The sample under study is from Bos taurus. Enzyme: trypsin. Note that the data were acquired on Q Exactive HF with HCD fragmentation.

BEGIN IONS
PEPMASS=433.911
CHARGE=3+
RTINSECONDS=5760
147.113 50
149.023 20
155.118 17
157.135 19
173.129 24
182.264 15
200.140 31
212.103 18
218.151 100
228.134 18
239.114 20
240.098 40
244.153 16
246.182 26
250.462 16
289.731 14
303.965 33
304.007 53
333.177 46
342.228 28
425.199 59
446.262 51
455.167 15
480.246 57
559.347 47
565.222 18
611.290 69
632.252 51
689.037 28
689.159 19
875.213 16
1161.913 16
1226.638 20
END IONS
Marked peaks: y4 446.262; y1 147.113; y5 559.347; a2 200.140; y2 246.182; b2 228.134
Assignment: NLDLDGIIAEVK - probable, 90%
Calculated mass: 1298.7082 Da; Bond coverage: 5 of 11; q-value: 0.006